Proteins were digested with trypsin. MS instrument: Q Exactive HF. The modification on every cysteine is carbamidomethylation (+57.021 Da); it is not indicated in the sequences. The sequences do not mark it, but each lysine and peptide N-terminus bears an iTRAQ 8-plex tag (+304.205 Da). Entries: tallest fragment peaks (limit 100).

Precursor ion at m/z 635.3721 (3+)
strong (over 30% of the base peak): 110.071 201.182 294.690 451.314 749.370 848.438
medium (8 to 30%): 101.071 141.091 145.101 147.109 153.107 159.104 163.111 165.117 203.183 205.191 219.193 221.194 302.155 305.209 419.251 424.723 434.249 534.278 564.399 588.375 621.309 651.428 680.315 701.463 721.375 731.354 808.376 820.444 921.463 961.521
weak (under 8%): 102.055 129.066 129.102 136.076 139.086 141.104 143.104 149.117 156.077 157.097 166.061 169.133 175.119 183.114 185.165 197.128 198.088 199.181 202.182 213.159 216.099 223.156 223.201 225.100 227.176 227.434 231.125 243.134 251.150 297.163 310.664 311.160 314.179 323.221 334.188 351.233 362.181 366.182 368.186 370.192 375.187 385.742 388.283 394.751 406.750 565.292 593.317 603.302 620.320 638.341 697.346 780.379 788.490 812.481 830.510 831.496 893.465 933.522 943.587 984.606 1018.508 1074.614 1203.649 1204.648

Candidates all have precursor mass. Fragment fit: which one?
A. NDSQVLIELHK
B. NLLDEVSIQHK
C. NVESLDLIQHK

A: NDSQVLIELHK.

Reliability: high, 99%
Fragment ions:
451.314	y(1)
588.375	y(2)
294.690	y(2)++
701.463	y(3)
351.233	y(3)++
830.510	y(4)
943.587	y(5)
419.251	b(1)
534.278	b(2)
621.309	b(3)
749.370	b(4)
848.438	b(5)
961.521	b(6)
1074.614	b(7)
1203.649	b(8)
812.481	y(4)-H2O
406.750	y(4)-H2O++
603.302	b(3)-H2O
731.354	b(4)-H2O
593.317	a(3)
721.375	a(4)
820.444	a(5)
933.522	a(6)
185.165	VL-CO internal
198.088	SQ-H2O internal
199.181	LI-CO internal
213.159	VL internal
216.099	SQ internal
223.156	LH-CO internal
227.176	LI internal
243.134	IE internal
251.150	LH internal
101.071	Imm-Q
102.055	Imm-E
110.071	Imm-H
305.209	cleaved tag
1204.648	b(8) iso1